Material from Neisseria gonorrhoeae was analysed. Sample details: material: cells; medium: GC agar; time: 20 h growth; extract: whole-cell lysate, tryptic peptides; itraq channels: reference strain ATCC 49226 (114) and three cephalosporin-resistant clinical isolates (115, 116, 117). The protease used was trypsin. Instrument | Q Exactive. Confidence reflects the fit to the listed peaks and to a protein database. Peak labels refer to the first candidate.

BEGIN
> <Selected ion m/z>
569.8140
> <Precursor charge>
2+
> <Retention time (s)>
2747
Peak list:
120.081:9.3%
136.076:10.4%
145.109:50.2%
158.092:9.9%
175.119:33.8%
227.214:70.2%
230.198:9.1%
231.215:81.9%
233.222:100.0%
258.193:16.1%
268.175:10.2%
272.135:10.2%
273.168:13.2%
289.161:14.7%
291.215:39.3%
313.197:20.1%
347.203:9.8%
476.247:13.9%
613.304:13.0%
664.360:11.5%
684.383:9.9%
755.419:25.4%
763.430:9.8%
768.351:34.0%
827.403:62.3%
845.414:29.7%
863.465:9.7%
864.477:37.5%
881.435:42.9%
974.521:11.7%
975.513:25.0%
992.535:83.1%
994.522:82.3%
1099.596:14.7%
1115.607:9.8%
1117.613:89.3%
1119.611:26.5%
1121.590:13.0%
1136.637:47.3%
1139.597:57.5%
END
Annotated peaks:
* 175.119 = y1
* 347.203 = y3
* 476.247 = y4
* 768.351 = y6
* 881.435 = y7
* 258.193 = b1
* 863.465 = b6
* 158.092 = y1-NH3
* 230.198 = a1
* 136.076 = imm Y
* 145.109 = cleaved tag
What it could be:
1. [iTRAQ4plex]-LIYEEATR [90%]
Modifications: an iTRAQ 4-plex tag on the N-terminus; Calculated mass: 1137.6152 Da; Explained intensity: 19%; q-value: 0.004; Protein's organism: Neisseria gonorrhoeae; Order taken from the database: Y3-E4